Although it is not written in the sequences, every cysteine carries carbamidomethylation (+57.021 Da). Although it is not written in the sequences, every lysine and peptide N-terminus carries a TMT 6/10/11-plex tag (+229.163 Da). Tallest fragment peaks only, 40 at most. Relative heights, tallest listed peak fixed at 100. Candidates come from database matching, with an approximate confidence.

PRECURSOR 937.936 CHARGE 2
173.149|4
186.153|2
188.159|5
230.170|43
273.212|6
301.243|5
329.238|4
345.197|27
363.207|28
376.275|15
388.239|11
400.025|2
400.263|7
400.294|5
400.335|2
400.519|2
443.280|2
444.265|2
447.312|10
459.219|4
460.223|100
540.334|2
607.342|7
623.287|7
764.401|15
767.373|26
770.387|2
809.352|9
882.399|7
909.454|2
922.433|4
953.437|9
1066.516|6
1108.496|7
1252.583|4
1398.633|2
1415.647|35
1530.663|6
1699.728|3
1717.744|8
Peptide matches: {"DN[Deamidated]YGELADCCAK": "99%"}
Formula: C72[13C]8H125N17[15N]2O28S2 | Monoisotopic mass: 1873.8592 Da | Bond coverage: 10 of 11 | Source protein: Albumin (Alb, P02770) | Measured neutral mass: 1873.857 Da | Order taken from the database: G4-E5
Peak assignments: 230.170 whole tag, 345.197 b1, 376.275 y1, 447.312 y2, 460.223 b2, 607.342 y3, 623.287 b3, 767.373 y4, 809.352 b5, 882.399 y5, 922.433 b6, 953.437 y6, 1066.516 y7, 1108.496 b8, 1252.583 y9, 1398.633 y10-NH3, 1415.647 y10, 1530.663 y11

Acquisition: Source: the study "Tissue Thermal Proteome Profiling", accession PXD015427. The analysed material came from Rattus norvegicus. Thermal proteome profiling is applied to tissues from animals dosed with the histone deacetylase inhibitor panobinostat, and to whole blood, to map proteome-wide thermal stability and organ-specific target and off-target engagement. Samples heated across a temperature range are multiplexed with TMT10 labels, so each run holds several temperature points. The sample was digested using trypsin. Fragmentation by HCD; spectra measured on Q Exactive.